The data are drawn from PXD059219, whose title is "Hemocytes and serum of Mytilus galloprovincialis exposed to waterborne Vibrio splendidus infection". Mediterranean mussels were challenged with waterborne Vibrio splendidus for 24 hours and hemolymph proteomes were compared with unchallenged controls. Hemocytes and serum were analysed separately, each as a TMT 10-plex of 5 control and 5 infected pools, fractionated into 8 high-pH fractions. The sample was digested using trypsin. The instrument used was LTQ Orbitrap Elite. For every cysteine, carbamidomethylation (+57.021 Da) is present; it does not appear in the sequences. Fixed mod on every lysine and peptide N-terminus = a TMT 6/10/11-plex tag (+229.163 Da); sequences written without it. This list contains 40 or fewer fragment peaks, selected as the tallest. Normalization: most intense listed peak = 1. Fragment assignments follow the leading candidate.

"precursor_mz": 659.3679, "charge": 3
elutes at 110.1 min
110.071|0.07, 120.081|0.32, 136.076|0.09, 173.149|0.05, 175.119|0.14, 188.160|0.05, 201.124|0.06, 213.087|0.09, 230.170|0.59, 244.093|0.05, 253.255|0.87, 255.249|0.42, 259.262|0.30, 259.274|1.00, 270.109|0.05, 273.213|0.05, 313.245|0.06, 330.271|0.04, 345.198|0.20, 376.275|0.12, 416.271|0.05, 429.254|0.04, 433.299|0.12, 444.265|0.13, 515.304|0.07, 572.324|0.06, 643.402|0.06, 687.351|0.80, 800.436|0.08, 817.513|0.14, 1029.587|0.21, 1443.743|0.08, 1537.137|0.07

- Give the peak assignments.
  175.12	y1 +R
817.51	y5
1029.59	y7 +PD
345.20	b1 +D
444.27	b2 +V
515.30	b3 +A
572.32	b4 +G
687.35	b5 +D
800.44	b6 +I
416.27	a2
244.09	internal AGD
270.11	internal PDG
643.40	internal GEVK
120.08	imm(F)
230.17	tag ion

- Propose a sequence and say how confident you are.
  {"DVAGDIFPDGEVKR": 0.99}

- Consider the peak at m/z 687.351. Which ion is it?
  The ion b5 accounts for m/z 687.351: the first 5 residues (DVAGD), charge 1+.

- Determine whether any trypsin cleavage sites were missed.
  1 (after K13).